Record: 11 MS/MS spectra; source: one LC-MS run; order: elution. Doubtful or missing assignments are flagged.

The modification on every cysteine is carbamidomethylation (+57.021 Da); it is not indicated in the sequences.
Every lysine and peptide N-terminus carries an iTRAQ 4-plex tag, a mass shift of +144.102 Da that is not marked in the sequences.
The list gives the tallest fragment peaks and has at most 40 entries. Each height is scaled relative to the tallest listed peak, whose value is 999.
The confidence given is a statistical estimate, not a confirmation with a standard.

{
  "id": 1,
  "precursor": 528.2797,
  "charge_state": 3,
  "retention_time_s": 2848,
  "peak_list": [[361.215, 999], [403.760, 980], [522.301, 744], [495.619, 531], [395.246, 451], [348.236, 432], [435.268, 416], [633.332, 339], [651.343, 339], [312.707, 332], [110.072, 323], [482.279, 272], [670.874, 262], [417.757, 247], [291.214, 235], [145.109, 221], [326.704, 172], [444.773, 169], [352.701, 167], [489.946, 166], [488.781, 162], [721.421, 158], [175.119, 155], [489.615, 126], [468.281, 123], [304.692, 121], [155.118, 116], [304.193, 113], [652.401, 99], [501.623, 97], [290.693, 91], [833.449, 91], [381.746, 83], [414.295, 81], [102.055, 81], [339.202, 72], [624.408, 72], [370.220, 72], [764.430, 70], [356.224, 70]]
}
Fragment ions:
y1 291.21
y2 348.24
y3 435.27
y4 522.30
y5 651.34
y6 764.43
b2 414.30
b4 652.40
b4^2+ 326.70
y5-H2O 633.33
y7-H3PO4 833.45
b5-H3PO4 721.42
b5-H3PO4^2+ 361.22
b6-H3PO4^2+ 417.76
b7-H3PO4^2+ 482.28
a4 624.41
prec-H3PO4^3+ 495.62
imm. E 102.06
imm. H 110.07
tag ion 145.11
Leading candidate: LRTHS[+79.9663]IESSGK (99%)
Modified residues: phosphorylation on S5
Species: Mus musculus

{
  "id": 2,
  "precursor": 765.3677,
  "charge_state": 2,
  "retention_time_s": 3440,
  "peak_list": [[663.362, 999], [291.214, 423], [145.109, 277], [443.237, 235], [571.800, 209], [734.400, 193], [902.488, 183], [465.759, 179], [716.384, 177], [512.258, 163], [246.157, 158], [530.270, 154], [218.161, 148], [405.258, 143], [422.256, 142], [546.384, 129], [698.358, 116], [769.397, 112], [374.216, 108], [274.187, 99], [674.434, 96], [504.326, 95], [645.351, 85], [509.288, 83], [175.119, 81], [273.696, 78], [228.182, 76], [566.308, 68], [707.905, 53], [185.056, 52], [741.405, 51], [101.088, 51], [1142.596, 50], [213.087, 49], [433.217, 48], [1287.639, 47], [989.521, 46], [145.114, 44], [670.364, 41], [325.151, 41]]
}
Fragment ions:
y1 291.21
y2 422.26
y3 509.29
y4 566.31
y5 663.36
y6 734.40
y8 902.49
y9 989.52
b1 246.16
b2 374.22
y1-NH3 274.19
y5-H2O 645.35
b3-H3PO4 443.24
b4-H3PO4 530.27
b6-H3PO4 698.36
b7-H3PO4 769.40
a1 218.16
prec-H3PO4^2+ 716.38
tag ion 145.11
Leading candidate: TQS[+79.9663]SPAAPGSMK (90%); else TQSS[+79.9663]PAAPGSMK (5%)
Modified residues: phosphorylation on S3
Species: Mus musculus

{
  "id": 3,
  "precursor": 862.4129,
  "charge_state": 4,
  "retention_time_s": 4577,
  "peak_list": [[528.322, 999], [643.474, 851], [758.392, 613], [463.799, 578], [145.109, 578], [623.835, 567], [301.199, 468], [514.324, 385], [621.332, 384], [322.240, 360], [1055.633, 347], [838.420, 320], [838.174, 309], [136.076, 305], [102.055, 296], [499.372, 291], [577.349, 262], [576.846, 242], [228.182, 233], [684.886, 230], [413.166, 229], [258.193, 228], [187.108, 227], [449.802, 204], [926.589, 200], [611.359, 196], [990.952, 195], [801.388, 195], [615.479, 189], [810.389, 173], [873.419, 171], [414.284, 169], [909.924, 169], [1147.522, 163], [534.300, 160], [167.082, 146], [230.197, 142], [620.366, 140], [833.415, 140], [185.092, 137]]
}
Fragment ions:
y3 534.30
y4 621.33
y5 758.39
y6 873.42
y8^2+ 623.84
y11^2+ 810.39
b1 258.19
b3 643.47
b3^2+ 322.24
b6 926.59
b6^2+ 463.80
b7 1055.63
b7^2+ 528.32
b8^2+ 576.85
b9^2+ 620.37
b10^2+ 684.89
y11-H2O^2+ 801.39
y14-H3PO4^2+ 990.95
y17-H3PO4^2+ 1147.52
b9-H2O^2+ 611.36
a1 230.20
a3 615.48
internal PS-H2O 167.08
internal PS 185.09
internal PGEE 413.17
imm. E 102.06
imm. Y 136.08
tag ion 145.11
b8^2+ iso1 577.35
Leading candidate: LLKPGEEPSEYT[+79.9663]DEEDTKDHSKQD (75%); else LLKPGEEPSEY[+79.9663]TDEEDTKDHSKQD (10%); else LLKPGEEPS[+79.9663]EYTDEEDTKDHSKQD (5%); else LLKPGEEPSEYTDEEDT[+79.9663]KDHSKQD (5%)
Species: Mus musculus

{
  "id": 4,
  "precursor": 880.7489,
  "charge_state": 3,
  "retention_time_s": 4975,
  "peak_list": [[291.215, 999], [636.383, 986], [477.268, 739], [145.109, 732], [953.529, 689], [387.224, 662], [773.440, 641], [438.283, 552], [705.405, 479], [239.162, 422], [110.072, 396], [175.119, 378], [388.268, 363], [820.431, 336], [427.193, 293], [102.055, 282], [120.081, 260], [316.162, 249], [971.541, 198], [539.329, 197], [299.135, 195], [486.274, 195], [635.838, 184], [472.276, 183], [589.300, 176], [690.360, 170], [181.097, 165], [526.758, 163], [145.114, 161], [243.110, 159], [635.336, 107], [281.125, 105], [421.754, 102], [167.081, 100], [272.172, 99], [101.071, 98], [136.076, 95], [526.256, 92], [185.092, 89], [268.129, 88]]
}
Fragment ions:
y1 291.22
y2 438.28
y3 539.33
y4 636.38
y5-H3PO4 705.41
y6-H3PO4 820.43
b5-H3PO4 773.44
b5-H3PO4^2+ 387.22
b7-H3PO4 971.54
b7-H3PO4^2+ 486.27
b7-H2O^2+ 526.26
b7-NH3^2+ 526.76
b10-H3PO4^2+ 635.34
internal PS-H2O 167.08
internal PS 185.09
internal NQ 243.11
internal PSN-H2O 281.13
internal PSN 299.14
internal PSNQ 427.19
imm. Q 101.07
imm. E 102.06
imm. F 120.08
tag ion 145.11
Leading candidate: EKTGS[+79.9663]PTPSNQLNDS[+79.9663]PTFK (90%); else EKT[+79.9663]GSPTPSNQLNDS[+79.9663]PTFK (5%)
Modified residues: phosphorylation on S5 and phosphorylation on S15
Species: Mus musculus

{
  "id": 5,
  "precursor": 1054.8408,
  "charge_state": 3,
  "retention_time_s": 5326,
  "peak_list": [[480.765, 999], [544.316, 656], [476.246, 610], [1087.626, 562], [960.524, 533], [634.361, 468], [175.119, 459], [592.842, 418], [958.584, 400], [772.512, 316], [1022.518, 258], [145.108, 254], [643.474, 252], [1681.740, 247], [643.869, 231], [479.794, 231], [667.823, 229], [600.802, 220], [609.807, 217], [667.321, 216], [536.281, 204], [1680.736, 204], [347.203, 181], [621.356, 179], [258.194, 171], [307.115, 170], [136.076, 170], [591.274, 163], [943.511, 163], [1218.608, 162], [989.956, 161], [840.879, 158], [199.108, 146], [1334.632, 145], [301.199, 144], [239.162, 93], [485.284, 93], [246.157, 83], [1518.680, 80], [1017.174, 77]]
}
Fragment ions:
y1 175.12
y2 246.16
y3 347.20
y4 476.25
y5 591.27
y7 960.52
y7^2+ 480.77
y9 1218.61
y9^2+ 609.81
y10^2+ 667.32
b1 258.19
b3 643.47
b4 772.51
b6 958.58
b6^2+ 479.79
b7 1087.63
b7^2+ 544.32
b8^2+ 592.84
y8-H2O^2+ 536.28
y9-H2O^2+ 600.80
y12-NH3 1518.68
y13-H2O 1680.74
y13-NH3 1681.74
y13-H2O^2+ 840.88
b9-H3PO4^2+ 634.36
internal PKD 485.28
imm. Y 136.08
tag ion 145.11
y10^2+ iso1 667.82
Leading candidate: LLKEGEEPT[+79.9663]VYSDDEEPKDETAR (55%); else LLKEGEEPTVYS[+79.9663]DDEEPKDETAR (45%)
Species: Mus musculus

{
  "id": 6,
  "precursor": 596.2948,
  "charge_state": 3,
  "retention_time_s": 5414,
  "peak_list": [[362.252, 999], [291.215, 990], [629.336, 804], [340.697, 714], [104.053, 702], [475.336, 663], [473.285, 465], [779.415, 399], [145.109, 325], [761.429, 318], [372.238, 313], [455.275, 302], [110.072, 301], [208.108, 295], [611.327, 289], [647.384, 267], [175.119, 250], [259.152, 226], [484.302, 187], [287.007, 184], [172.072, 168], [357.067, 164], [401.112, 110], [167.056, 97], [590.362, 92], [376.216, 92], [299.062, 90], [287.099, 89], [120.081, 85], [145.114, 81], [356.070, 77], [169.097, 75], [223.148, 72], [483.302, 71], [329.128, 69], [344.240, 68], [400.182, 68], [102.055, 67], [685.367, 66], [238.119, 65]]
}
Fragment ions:
y1 291.22
y2 362.25
y3 475.34
y4 590.36
y5 647.38
y6 761.43
b1 259.15
b2 372.24
b3 473.29
b3-H2O 455.28
b5-H3PO4 629.34
a2 344.24
internal PA 169.10
internal NG 172.07
internal NGD 287.10
internal NGDL 400.18
imm. M 104.05
tag ion 145.11
Leading candidate: NLTSS[+79.9663]PAMNGDLAK (85%); else NLTS[+79.9663]SPAMNGDLAK (15%)
Modified residues: phosphorylation on S5
Species: Mus musculus

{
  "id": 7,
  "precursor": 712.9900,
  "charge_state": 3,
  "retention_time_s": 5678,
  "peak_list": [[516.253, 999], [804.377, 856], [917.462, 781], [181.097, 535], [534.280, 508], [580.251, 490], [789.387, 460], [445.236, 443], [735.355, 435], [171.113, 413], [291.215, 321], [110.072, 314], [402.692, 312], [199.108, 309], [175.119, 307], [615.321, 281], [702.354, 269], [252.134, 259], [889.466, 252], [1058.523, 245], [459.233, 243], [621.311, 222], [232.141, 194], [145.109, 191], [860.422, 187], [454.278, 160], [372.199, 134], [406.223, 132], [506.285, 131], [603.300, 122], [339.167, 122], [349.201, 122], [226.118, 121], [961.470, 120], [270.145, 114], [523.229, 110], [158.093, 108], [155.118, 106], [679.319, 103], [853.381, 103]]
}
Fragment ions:
y1 175.12
y2 232.14
y5 523.23
y6 580.25
y7 679.32
y9 853.38
b2 349.20
b3 406.22
b4 534.28
b5 621.31
b6 735.36
y1-NH3 158.09
y4-CH4SO 372.20
y5-CH4SO 459.23
y6-CH4SO 516.25
y7-CH4SO 615.32
y8-CH4SO 702.35
y9-CH4SO 789.39
y10-CH4SO 860.42
y11-CH4SO 961.47
y12-CH4SO 1058.52
b5-H2O 603.30
b7-H3PO4 804.38
b8-H3PO4 917.46
a4 506.29
internal PTA-H2O 252.13
internal PTA 270.15
tag ion 145.11
Leading candidate: GFGQSNS[+79.9663]LPTASSVGSGM[+15.9949]GR (99%)
Modified residues: phosphorylation on S7 and oxidation on M18

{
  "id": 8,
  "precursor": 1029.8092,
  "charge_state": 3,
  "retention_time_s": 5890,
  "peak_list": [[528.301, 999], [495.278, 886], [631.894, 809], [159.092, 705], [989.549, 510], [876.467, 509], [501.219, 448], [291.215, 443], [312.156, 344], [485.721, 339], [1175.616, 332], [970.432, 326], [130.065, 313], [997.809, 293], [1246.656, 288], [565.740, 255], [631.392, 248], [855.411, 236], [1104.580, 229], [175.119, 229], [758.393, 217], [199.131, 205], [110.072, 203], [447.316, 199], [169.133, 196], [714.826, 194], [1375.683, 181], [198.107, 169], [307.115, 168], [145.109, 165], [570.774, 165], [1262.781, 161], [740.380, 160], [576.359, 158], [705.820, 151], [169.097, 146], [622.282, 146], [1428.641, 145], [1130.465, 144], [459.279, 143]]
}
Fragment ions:
y1 291.22
y2 447.32
y3 576.36
y6 876.47
y7 989.55
y7^2+ 495.28
y8 1104.58
y9 1175.62
y10 1246.66
y11 1375.68
b3 459.28
b4-H3PO4 528.30
b6-H3PO4 740.38
b7-H3PO4 855.41
b8-H3PO4 970.43
b8-H3PO4^2+ 485.72
b10-H3PO4^2+ 570.77
b13-H3PO4 1428.64
b13-H3PO4^2+ 714.83
imm. W 159.09
tag ion 145.11
Leading candidate: RSAS[+79.9663]PDDDLGSSNWEAADLGNEERK (85%)
Modified residues: phosphorylation on S4
Species: Mus musculus

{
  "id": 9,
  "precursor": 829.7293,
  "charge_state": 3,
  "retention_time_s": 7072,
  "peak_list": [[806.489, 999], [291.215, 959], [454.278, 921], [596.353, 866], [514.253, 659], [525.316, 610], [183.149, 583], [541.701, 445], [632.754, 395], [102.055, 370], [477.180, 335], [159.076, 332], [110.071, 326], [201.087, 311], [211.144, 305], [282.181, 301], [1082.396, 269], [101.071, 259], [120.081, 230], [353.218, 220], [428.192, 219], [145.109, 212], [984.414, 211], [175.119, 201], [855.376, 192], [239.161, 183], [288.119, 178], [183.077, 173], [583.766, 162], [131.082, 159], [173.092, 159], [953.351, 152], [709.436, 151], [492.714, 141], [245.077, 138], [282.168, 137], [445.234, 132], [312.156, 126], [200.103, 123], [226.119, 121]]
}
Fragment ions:
y1 291.22
y2 454.28
y3 525.32
y4 596.35
y5 709.44
y6 806.49
b1 282.17
b2 445.23
b6 953.35
b6^2+ 477.18
b7 1082.40
b7^2+ 541.70
b3-H3PO4 514.25
b6-H3PO4 855.38
b6-H3PO4^2+ 428.19
b7-H3PO4 984.41
b7-H3PO4^2+ 492.71
b9-H2O^2+ 632.75
internal SA-CO 131.08
internal SA 159.08
internal AE-CO 173.09
internal AE-H2O 183.08
internal PI-CO 183.15
internal AQ 200.10
internal AE 201.09
internal PI 211.14
internal QP 226.12
internal ED 245.08
internal PIA 282.18
internal SAE 288.12
internal PIAA 353.22
imm. Q 101.07
imm. E 102.06
imm. H 110.07
tag ion 145.11
Leading candidate: HYS[+79.9663]PEDELSAEAQPIAAYK (99%)
Modified residues: phosphorylation on S3

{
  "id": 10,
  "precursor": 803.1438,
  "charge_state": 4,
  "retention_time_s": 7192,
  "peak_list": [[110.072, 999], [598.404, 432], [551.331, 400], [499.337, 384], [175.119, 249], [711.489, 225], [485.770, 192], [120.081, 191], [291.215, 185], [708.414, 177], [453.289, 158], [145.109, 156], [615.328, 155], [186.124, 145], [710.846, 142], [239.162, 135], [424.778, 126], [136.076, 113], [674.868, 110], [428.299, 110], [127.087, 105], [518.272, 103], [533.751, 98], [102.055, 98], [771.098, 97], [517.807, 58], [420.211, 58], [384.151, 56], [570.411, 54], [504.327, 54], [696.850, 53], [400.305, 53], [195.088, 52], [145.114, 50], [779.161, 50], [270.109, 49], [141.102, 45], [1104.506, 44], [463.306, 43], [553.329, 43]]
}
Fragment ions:
y1 175.12
y4 518.27
y5 615.33
b3 428.30
b4 499.34
b5 598.40
b6 711.49
b7^2+ 424.78
b8^2+ 453.29
b9^2+ 517.81
b10^2+ 553.33
b12^2+ 674.87
y5-CH4SO 551.33
a3 400.31
a5 570.41
internal HG 195.09
imm. E 102.06
imm. H 110.07
tag ion 145.11
Leading candidate: LGIAVIHGEAQDAESDLVDGRHS[+79.9663]PPM[+15.9949]VR (45%); else LGIAVIHGEAQDAES[+79.9663]DLVDGRHSPPM[+15.9949]VR (45%)
Species: Mus musculus

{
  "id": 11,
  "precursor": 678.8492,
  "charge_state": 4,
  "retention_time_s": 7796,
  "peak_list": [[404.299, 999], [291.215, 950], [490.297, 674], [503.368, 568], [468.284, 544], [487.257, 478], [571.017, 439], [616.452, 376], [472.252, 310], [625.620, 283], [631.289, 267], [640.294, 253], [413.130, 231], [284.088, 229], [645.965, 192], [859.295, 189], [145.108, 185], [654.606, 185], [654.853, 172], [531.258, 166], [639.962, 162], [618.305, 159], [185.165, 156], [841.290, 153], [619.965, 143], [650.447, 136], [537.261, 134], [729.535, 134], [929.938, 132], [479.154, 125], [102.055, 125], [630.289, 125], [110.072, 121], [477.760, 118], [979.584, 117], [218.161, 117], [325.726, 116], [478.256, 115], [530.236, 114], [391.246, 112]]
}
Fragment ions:
y1 291.22
y2 404.30
y3 503.37
y4 616.45
y5 729.54
y13^3+ 571.02
b4-H3PO4 531.26
a1 218.16
imm. E 102.06
tag ion 145.11
Leading candidate: TS[+79.9663]SEEEDNRREEPSLLLVLK (35%); else TSS[+79.9663]EEEDNRREEPSLLLVLK (25%); else T[+79.9663]SSEEEDNRREEPSLLLVLK (25%)
Species: Mus musculus

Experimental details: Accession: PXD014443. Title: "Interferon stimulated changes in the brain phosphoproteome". The sample was obtained from Mus musculus. Experimental condition: material: primary astrocytes; extract: singly phosphorylated peptides; fraction: 2. Enzyme used for proteolysis: trypsin. MS/MS acquired on Q Exactive.